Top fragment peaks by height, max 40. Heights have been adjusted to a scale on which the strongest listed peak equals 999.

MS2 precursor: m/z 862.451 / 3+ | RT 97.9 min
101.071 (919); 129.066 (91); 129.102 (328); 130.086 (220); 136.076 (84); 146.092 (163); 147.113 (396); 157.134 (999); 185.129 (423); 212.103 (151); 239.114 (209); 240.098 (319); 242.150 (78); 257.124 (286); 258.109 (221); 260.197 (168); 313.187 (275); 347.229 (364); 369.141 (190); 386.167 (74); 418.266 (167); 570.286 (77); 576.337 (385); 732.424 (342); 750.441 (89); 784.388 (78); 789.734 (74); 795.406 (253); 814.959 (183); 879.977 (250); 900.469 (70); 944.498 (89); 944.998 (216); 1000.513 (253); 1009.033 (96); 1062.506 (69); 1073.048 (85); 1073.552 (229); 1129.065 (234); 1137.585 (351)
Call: ALQQEQEMEQRLLQQGVGTASIK
ID confidence: 99%
Mods: none
Formula: C108H185N33O38S
Matched intensity: 68%
Backbone bonds with an ion: 12 of 22
Protein match: Transcriptional repressor p66 alpha (Gatad2a, Q8CHY6)
Protein positions: 463-485
Residues the ladder does not order: A1-L2, M8-Q15, G16-V17, G18-T19
Fragment annotation: 101.071 is Imm-Q | 129.102 is y1-H2O | 130.086 is y1-NH3 | 147.113 is y1 | 157.134 is a2 | 185.129 is b2 | 240.098 is internal QE-H2O | 242.150 is internal LQ | 257.124 is internal QQ | 258.109 is internal QE | 260.197 is y2 | 313.187 is b3 | 347.229 is y3 | 386.167 is internal QQE | 418.266 is y4 | 570.286 is b5 | 576.337 is y6 | 732.424 is y8 | 879.977 is y16++ | 944.498 is y17++ | 1073.048 is y19++

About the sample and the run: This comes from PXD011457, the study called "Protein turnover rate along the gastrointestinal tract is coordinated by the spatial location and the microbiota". Sample source (organism): Mus musculus. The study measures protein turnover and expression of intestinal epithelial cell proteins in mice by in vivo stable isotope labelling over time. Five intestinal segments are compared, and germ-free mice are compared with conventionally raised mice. Sample conditions: fraction: SAX fraction pH 11. Proteins were proteolysed with trypsin. MS/MS fragmentation: HCD.